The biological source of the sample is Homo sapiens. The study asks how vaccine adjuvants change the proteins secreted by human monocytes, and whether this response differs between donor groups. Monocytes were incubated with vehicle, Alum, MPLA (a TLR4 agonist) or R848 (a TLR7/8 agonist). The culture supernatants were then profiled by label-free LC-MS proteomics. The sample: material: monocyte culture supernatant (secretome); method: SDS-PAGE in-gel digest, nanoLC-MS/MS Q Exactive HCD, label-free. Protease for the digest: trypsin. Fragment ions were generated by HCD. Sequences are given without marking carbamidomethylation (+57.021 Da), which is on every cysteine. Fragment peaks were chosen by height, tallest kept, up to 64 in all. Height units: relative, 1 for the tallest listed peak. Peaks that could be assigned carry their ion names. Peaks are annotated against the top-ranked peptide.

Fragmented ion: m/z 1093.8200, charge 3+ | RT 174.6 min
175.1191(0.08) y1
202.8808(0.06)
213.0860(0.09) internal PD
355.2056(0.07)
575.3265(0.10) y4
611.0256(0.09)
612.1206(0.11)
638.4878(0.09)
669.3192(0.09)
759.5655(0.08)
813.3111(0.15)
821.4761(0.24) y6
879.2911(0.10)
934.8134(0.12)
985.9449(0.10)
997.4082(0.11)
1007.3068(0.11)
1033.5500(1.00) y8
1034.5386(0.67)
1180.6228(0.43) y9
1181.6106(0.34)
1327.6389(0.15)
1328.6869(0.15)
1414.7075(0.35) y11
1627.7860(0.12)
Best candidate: SSPDENENEVEDSADFVSFFPDFVWTLR at M+1 [low]
Observed mass: 3278.438 Da (M+1 peak)